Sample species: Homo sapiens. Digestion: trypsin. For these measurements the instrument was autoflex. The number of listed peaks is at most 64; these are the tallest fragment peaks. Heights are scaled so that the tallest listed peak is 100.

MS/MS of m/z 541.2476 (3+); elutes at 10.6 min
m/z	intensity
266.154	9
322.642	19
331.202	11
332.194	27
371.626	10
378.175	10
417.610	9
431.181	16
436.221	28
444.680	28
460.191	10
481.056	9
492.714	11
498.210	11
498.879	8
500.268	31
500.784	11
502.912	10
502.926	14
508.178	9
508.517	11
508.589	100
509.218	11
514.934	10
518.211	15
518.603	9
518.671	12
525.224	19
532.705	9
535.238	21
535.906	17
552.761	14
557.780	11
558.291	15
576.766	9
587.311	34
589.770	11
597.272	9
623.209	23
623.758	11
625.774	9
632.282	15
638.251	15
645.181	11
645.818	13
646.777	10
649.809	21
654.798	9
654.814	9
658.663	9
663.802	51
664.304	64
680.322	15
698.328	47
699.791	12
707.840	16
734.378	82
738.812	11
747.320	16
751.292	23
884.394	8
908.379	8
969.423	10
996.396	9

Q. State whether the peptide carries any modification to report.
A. Yes, as follows: phosphorylation on S3.

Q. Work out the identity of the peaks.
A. [(587.311, "y6"), (734.378, "y7"), (436.221, "y8++"), (500.268, "y9++"), (557.780, "y10++"), (747.320, "y13++"), (508.178, "b4"), (623.209, "b5"), (751.292, "b6"), (444.680, "b7++"), (518.211, "b8++"), (649.809, "y12-H3PO4++"), (698.328, "y13-H3PO4++"), (738.812, "y13-NH3++"), (525.224, "b5-H3PO4"), (509.218, "b8-H2O++"), (645.818, "b12-H3PO4++"), (508.589, "precursor-H3PO4+++"), (535.238, "precursor-H2O+++")]

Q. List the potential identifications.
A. KPS(+79.97)DDKHFGQAPSK [confident, 99%]